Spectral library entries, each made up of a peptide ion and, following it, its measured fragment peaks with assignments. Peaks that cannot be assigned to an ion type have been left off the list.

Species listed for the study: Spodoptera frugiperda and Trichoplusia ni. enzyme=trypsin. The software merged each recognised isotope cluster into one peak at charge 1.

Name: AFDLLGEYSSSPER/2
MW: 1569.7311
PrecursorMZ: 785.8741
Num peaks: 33
120.081 26 immonium F
136.076 8 immonium Y
158.092 2 y1-NH3
171.113 5 internal LG
175.119 20 y1
187.072 2 internal GE
191.118 31 a2
199.108 3 internal PE-CO
199.181 5 internal LL-CO
201.123 10 internal DL-CO
219.113 24 b2
227.103 4 internal PE
227.175 4 internal LL
229.118 9 internal DL
263.105 20 internal FD
300.154 5 internal LGE
314.136 2 internal SPE
334.140 100 b3
342.203 8 internal DLL
350.134 2 internal GEY
376.187 6 internal FDL
384.188 16 y3-NH3
401.214 8 y3
413.240 4 internal LLGE
419.229 10 a4
447.224 11 b4
471.217 3 y4-NH3
488.246 7 y4
575.280 7 y5
662.310 14 y6
808.355 2 y7-NH3
825.373 8 y7
954.414 2 y8
Confidence: 99%

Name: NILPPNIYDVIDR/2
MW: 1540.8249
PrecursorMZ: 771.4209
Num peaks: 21
136.076 19 immonium Y
175.119 27 y1
183.149 19 internal LP-CO
200.139 66 a2
201.123 12 internal ID-CO
211.144 15 internal LP
212.103 9 internal PN
213.159 4 internal VI
228.134 40 b2
229.118 4 internal ID
309.156 4 internal PPN
325.187 5 internal PNI
341.218 11 b3
502.299 10 y4
617.322 4 y5
700.327 5 internal PPNIYD
780.387 10 y6
893.471 4 y7
1007.508 7 y8
1104.566 23 y9
1201.621 100 y10
Confidence: 99%

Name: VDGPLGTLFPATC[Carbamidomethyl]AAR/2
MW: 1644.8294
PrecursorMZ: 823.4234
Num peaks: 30
120.081 11 immonium F
127.087 9 internal GP-CO
155.082 18 internal GP
175.119 15 y1
183.149 13 internal PL-CO
211.144 6 internal PL
215.103 4 b2
268.166 12 internal GPL
270.109 19 internal DGP
270.145 11 internal PAT
272.124 7 b3
325.188 4 internal GPLG
369.177 4 b4
369.215 3 internal PLGT
383.193 8 internal DGPL
419.226 4 internal GTLF
477.223 6 y4
578.271 5 y5
622.321 5 b7-H2O
649.308 4 y6
729.334 8 y7-NH3
746.361 100 y7
876.406 4 y8-NH3
893.429 67 y8
1006.514 40 y9
1107.563 29 y10
1146.573 15 y11-H2O
1164.584 57 y11
1259.656 3 y12-H2O
1277.672 10 y12
Confidence: 99%

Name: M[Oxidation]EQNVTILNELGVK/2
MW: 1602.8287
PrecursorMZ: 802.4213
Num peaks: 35
129.102 24 y1-H2O
130.086 17 y1-NH3
147.113 37 y1
201.123 9 internal VT
213.087 12 b2-CH4SO
215.139 10 internal TI
226.082 12 internal NE-H2O
228.134 12 internal LN
243.109 16 internal QN
244.093 12 internal NE
246.181 9 y2
249.090 36 a2
259.074 23 b2-H2O
277.085 48 b2
303.203 44 y3
341.145 26 b3-CH4SO
357.177 20 internal LNE
387.133 8 b3-H2O
405.144 43 b3
414.198 8 internal NELG
416.287 39 y4
455.189 7 b4-CH4SO
491.192 9 a4
502.161 7 b4-NH3
519.185 26 b4
545.330 18 y5
554.253 10 b5-CH4SO
618.255 22 b5
659.373 39 y6
772.456 64 y7
885.540 33 y8
986.588 100 y9
1085.659 24 y10
1199.701 30 y11
1310.741 10 y12-NH3
Confidence: 99%